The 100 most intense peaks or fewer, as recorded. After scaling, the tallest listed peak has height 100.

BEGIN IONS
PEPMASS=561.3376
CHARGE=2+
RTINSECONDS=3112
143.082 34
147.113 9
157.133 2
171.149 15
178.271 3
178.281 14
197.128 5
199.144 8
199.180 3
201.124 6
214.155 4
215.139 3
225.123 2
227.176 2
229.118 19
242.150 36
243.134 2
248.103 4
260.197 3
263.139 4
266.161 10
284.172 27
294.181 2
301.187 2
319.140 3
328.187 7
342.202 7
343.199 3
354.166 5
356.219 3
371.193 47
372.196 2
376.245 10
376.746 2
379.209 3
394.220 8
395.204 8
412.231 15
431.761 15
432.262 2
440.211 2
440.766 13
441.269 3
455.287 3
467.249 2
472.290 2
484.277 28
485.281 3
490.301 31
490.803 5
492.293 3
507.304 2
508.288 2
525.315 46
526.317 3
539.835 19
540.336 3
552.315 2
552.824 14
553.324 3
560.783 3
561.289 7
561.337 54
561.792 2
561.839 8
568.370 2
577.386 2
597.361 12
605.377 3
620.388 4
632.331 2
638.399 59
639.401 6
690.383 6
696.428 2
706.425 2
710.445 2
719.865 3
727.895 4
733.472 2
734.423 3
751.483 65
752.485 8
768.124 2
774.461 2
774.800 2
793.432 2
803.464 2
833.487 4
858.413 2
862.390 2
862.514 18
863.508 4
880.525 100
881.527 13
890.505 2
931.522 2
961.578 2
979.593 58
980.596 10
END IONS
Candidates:
1. [Carbamyl]-VVELLLQHK (90%)
Chemical formula: C51H88N14O14
Theoretical neutral mass: 1120.6604 Da
Precursor mass error: +0.2 ppm
Intensity explained: 82%
Bond coverage: 8 of 8
From protein: BRCA1-associated RING domain protein 1 (BARD1, Q99728)
Residues: 476-484
Organism: Homo sapiens
Measured neutral mass: 1120.661 Da
Residues the ladder does not order: none
What each peak is: b1 143.082, y1 147.113, LL-CO internal 199.180, VE-CO internal 201.124, a2 214.155, EL-CO internal 215.139, EL-H2O internal 225.123, LL internal 227.176, VE internal 229.118, b2 242.150, EL internal 243.134, y2-H2O 266.161, y2 284.172, VEL internal 342.202, a3 343.199, ELL internal 356.219, b3 371.193, b3 iso1 372.196, y6++ 376.245, y6++ iso1 376.746, LQH internal 379.209, y3-H2O 394.220, y3-NH3 395.204, y3 412.231, y7-H2O++ 431.761, y7-H2O++ iso1 432.262, y7++ 440.766, y7++ iso1 441.269, VELL internal 455.287, b4 484.277, b4 iso1 485.281, y8++ 490.301, y8++ iso1 490.803, LLQH internal 492.293, y4-H2O 507.304, y4-NH3 508.288, y4 525.315, y4 iso1 526.317, parent-NH3++ 552.824, parent-NH3++ iso1 553.324, parent++ 561.337, parent++ iso1 561.839, b5 597.361, y5 638.399, y5 iso1 639.401, b6 710.445, y6 751.483, y6 iso1 752.485, y7-H2O 862.514, y7 880.525, y7 iso1 881.527, y8-H2O 961.578, y8 979.593, y8 iso1 980.596

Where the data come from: Species listed for the study: Homo sapiens and Mus musculus. The sample: genotype: JMJD5 wild type. Peptides were produced with trypsin as the protease. MS/MS on Orbitrap Fusion Lumos, fragmentation by HCD.